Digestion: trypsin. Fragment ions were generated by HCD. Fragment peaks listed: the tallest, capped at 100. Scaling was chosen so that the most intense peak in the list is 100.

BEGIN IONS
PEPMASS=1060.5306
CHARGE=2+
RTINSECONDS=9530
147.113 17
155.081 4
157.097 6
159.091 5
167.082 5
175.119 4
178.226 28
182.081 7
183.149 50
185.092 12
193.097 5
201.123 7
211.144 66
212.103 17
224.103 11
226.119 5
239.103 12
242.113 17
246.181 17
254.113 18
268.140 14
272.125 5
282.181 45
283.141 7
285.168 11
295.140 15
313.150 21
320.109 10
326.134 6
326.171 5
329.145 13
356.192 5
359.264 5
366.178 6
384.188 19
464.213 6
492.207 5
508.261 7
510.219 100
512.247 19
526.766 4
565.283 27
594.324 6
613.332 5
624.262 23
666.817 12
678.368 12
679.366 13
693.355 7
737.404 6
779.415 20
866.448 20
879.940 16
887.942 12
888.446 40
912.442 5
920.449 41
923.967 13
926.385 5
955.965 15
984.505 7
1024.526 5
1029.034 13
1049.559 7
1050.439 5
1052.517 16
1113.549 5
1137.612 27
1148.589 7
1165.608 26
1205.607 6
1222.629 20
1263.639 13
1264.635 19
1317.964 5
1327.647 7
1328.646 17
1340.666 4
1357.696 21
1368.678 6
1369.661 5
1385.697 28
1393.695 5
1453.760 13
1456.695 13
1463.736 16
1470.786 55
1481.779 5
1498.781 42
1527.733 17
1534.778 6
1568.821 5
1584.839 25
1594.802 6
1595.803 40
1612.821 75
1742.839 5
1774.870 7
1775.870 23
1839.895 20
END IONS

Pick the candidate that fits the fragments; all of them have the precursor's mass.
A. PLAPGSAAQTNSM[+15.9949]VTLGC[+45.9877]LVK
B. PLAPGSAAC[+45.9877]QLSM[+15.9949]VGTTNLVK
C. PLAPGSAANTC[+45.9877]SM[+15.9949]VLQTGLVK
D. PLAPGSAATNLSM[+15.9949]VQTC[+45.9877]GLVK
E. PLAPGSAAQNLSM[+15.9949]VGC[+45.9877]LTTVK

A, which is PLAPGSAAQTNSM[+15.9949]VTLGC[+45.9877]LVK. Count of matched b and y ions: 11 for A, 6 for B, 7 for C, 7 for D and 7 for E.

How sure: secure
Fragment ions:
- y1, 147.113
- a2, 183.149
- b2, 211.144
- int. PGS-H2O, 224.103
- int. APG, 226.119
- int. PGS, 242.113
- y2, 246.181
- b3, 282.181
- int. APGS, 313.150
- int. LGC[+45.9877], 320.109
- y3, 359.264
- int. PGSAA, 384.188
- y4, 508.261
- int. PGSAAQ, 512.247
- y5, 565.283
- b7, 594.324
- y6, 678.368
- y7, 779.415
- y12-CH4SO, 1263.639
- y12-CH4SO iso1, 1264.635
- y12, 1327.647
- b17-H2O, 1594.802
- y18-CH4SO, 1774.870